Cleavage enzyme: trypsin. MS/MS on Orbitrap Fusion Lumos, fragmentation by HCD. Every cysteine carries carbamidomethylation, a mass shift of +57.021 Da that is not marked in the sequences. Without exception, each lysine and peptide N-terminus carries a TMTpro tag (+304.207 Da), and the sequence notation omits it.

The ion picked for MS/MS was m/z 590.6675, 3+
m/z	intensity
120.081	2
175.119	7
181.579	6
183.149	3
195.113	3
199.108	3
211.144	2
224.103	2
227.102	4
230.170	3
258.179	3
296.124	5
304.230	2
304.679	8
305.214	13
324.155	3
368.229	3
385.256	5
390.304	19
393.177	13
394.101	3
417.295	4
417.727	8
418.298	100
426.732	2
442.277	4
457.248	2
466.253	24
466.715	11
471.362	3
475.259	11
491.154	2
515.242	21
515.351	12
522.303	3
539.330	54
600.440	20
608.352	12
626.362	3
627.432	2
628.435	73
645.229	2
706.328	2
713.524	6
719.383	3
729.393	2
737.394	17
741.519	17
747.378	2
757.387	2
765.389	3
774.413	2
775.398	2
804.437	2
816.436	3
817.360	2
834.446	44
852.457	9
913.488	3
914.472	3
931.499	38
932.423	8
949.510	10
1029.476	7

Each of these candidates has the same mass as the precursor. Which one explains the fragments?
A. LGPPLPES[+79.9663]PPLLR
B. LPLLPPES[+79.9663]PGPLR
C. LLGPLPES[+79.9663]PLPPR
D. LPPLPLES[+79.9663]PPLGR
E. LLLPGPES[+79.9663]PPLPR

Candidate B: LPLLPPES[+79.9663]PGPLR. The matched b and y ions number 2 for A, 13 for B, 2 for C, 6 for D and 6 for E.

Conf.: 99%
Peak assignments: b1 at 418.30, b3 at 628.44, y5 at 539.33, y8-H3PO4 at 834.45, y9-H3PO4 at 931.50, y9-H3PO4++ at 466.25, y9++ at 515.24, a3 at 600.44, a1 at 390.30, y7-H3PO4 at 737.39, b4 at 741.52, cleaved tag at 305.21, y6-H3PO4 at 608.35, b2 at 515.35, y8++ at 466.72, y8-H3PO4++ at 417.73, y8 at 932.42, y6-H3PO4++ at 304.68, y1 at 175.12, y9 at 1029.48, a4 at 713.52, y3 at 385.26, int(PE) at 227.10, y4 at 442.28, y5-NH3 at 522.30, y3-NH3 at 368.23, int(PP) at 195.11, int(PL-CO) at 183.15, int(PES[+79.9663]) at 394.10, int(PPE) at 324.16, int(PE-CO) at 199.11, y6 at 706.33, int(PPES[+79.9663]PG) at 645.23, int(PPES[+79.9663]) at 491.15, int(PL) at 211.14, y7-H2O at 817.36